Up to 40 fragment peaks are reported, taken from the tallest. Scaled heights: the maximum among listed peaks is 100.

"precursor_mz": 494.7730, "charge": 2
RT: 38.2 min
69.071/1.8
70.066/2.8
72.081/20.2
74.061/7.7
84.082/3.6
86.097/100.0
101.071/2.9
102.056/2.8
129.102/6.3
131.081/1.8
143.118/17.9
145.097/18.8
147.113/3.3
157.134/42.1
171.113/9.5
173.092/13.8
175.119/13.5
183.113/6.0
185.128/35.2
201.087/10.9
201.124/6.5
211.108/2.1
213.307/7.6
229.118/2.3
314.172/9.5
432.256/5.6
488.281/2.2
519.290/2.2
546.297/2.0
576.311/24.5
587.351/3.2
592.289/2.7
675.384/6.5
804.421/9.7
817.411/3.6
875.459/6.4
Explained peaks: [(175.119, "y1"), (432.256, "y4"), (519.290, "y5"), (576.311, "y6"), (675.384, "y7"), (804.421, "y8"), (875.459, "y9"), (185.128, "b2"), (314.172, "b3"), (157.134, "a2"), (143.118, "internal GL-CO"), (171.113, "internal GL"), (173.092, "internal AE-CO"), (183.113, "internal LS-H2O"), (201.087, "internal AE"), (201.124, "internal LS"), (211.108, "internal EV-H2O"), (229.118, "internal EV"), (72.081, "Imm-V"), (86.097, "Imm-L/I"), (102.056, "Imm-E")]
Leading candidate: IAEVGSGLSR
Conf.: 99%
Intensity explained: 83%
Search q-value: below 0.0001
Measured neutral mass: 987.531 Da
Order taken from the database: G7-S9

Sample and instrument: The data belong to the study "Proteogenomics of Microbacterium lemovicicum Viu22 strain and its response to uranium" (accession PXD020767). The sample comes from Microbacterium sp. LEw-1055. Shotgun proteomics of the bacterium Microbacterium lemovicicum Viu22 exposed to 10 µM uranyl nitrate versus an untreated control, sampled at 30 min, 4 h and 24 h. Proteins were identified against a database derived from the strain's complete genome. The digest was prepared with trypsin. The instrument was Q Exactive HF.